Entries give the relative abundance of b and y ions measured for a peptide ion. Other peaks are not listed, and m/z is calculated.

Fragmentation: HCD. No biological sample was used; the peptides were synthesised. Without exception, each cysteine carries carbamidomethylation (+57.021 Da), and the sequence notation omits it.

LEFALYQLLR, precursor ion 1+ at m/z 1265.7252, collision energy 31
175.119 / 100.0% <y1>
243.134 / 12.0% <b2>
288.203 / 14.0% <y2>
390.202 / 29.0% <b3>
401.287 / 14.0% <y3>
461.239 / 66.0% <b4>
574.324 / 48.0% <b5>
692.409 / 13.0% <y5>
737.387 / 29.0% <b6>
865.445 / 25.0% <b7>
876.530 / 12.0% <y7>
978.529 / 27.0% <b8>
1023.599 / 97.0% <y8>

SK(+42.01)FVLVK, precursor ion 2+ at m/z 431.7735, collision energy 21
147.113 / 21.0% <y1>
246.181 / 10.0% <y2>
258.145 / 49.0% <b2>
359.265 / 10.0% <y3>
388.257 / 10.0% <y6++>
405.213 / 12.0% <b3>
458.334 / 9.0% <y4>
504.282 / 8.0% <b4>
605.402 / 100.0% <y5>
617.366 / 7.0% <b5>
716.434 / 6.0% <b6>
775.508 / 3.0% <y6>

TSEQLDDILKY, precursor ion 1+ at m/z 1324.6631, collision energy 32
310.176 / 29.0% <y2>
423.260 / 9.0% <y3>
446.188 / 46.0% <b4>
536.344 / 13.0% <y4>
559.272 / 37.0% <b5>
651.371 / 15.0% <y5>
674.299 / 21.0% <b6>
766.398 / 13.0% <y6>
789.326 / 100.0% <b7>
879.482 / 10.0% <y7>
902.410 / 55.0% <b8>
1015.494 / 10.0% <b9>

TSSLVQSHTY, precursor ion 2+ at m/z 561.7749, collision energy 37
182.081 / 26.5% <y1>
189.087 / 97.1% <b2>
276.119 / 32.3% <b3>
283.129 / 32.3% <y2>
367.677 / 4.4% <y6++>
389.203 / 13.2% <b4>
420.188 / 100.0% <y3>
488.271 / 2.9% <b5>
507.220 / 63.2% <y4>
616.330 / 2.9% <b6>
635.278 / 47.1% <y5>
734.347 / 61.8% <y6>
840.421 / 2.9% <b8>
847.431 / 11.8% <y7>
934.463 / 20.6% <y8>
1021.495 / 4.4% <y9>

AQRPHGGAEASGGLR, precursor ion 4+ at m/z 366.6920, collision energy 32
144.605 / 3.0% <y2++>
173.116 / 6.0% <y3++>
175.119 / 40.0% <y1>
200.103 / 7.0% <b2>
201.627 / 3.0% <y4++>
245.143 / 3.0% <y5++>
288.203 / 18.0% <y2>
295.662 / 12.0% <b5++>
324.172 / 23.0% <b6++>
345.224 / 38.0% <y3>
352.683 / 100.0% <b7++>
356.204 / 22.0% <b3>
388.202 / 77.0% <b8++>
402.246 / 99.0% <y4>
452.723 / 56.0% <b9++>
488.241 / 9.0% <b10++>
489.278 / 35.0% <y5>
560.315 / 2.0% <y6>
590.316 / 19.0% <b5>
647.337 / 4.0% <b6>
704.359 / 10.0% <b7>
775.396 / 11.0% <b8>
904.438 / 3.0% <b9>

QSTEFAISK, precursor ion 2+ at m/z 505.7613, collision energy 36
147.113 / 28.0% <y1>
216.098 / 6.0% <b2>
234.145 / 100.0% <y2>
347.229 / 27.0% <y3>
418.266 / 32.0% <y4>
565.334 / 45.0% <y5>
694.377 / 18.0% <y6>
795.425 / 12.0% <y7>
882.457 / 8.0% <y8>

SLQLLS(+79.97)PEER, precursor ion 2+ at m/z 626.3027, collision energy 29
175.119 / 28.0% <y1>
201.123 / 65.0% <b2>
304.162 / 13.0% <y2>
329.182 / 100.0% <b3>
405.673 / 9.0% <y6++>
433.204 / 7.0% <y3>
442.266 / 32.0% <b4>
462.215 / 10.0% <y7++>
526.245 / 13.0% <y8++>
530.257 / 94.0% <y4>
697.255 / 52.0% <y5>
810.339 / 48.0% <y6>
923.423 / 69.0% <y7>